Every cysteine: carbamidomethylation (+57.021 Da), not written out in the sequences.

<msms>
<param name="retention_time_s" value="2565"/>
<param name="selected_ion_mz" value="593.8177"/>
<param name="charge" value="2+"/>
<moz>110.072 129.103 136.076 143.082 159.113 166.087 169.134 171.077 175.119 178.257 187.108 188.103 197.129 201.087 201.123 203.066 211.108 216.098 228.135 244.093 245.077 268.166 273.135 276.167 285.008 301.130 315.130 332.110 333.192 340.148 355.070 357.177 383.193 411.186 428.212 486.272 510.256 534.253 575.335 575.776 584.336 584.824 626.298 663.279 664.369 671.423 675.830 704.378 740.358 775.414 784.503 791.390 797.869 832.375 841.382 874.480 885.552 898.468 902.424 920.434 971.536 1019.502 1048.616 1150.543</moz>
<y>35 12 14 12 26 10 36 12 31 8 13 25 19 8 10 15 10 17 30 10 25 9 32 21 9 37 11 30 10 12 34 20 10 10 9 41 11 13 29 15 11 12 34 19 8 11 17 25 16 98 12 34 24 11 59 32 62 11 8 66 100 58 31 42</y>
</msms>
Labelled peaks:
175.12 y1 +R
575.34 y5
704.38 y6 +E
775.41 y7 +A
874.48 y8 +V
971.54 y9 +P
486.27 y9 2+
216.10 b2 +NT
188.10 a2
268.17 internal-PVA
357.18 internal-VAEG
Rank 1: NTPVAEGMVIR
Confidence: 99%
Elemental formula: C50H87N15O16S; Error: +2.7 ppm; Share of listed intensity explained: 28%; Observed mass: 1185.621 Da; Termini: one end was not made by the enzyme; Stretches of unproven order: N1-T2, G7-I10

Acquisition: The biological material was derived from Moorella thermoacetica ATCC 39073. Sample conditions: strain: ATCC 39073. Proteolysis: trypsin. Acquisition details: instrument Orbitrap Fusion Lumos, fragmentation HCD.